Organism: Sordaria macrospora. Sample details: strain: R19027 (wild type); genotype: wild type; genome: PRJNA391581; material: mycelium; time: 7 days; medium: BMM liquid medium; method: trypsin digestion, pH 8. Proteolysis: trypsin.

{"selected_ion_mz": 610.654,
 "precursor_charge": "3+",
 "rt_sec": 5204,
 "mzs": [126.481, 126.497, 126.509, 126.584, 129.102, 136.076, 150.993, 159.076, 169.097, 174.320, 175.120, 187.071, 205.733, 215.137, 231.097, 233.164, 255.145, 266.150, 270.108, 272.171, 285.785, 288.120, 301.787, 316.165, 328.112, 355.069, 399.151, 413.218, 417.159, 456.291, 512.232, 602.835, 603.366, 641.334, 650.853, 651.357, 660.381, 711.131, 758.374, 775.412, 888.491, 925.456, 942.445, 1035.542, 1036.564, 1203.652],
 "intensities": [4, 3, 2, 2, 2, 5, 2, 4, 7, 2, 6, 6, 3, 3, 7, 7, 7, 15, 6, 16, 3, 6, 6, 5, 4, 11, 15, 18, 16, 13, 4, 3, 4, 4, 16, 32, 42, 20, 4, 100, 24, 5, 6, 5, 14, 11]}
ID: ADTEIPPAFIN[Deamidated]GFAIPR - firm
Calculated monoisotopic mass: 1828.9360 Da
Share of listed intensity explained: 72%
Backbone bonds with an ion: 13 of 16
From protein: UDP-glucose:glycoprotein glucosyltransferase (SMACR_03536, A0A8S9A3Y6)
Protein positions: 594-610
Residues whose order the peaks leave open: A1-D2, P7-A8, A14-I15
Marked peaks: a_2 (159.076), int. PA (169.097), y_1 (175.120), b_2 (187.071), int. TE (231.097), y_2-NH3 (255.145), int. PPA (266.150), b_3-H2O (270.108), y_2 (272.171), b_3 (288.120), int. PAF (316.165), b_4-H2O (399.151), int. PPAF (413.218), b_4 (417.159), y_4 (456.291), b_5-H2O (512.232), y_5 (603.366), y_12^2 (650.853), y_6 (660.381), y_7-NH3 (758.374), y_7 (775.412), y_8 (888.491), b_9 (942.445), y_9 (1035.542), y_11 (1203.652)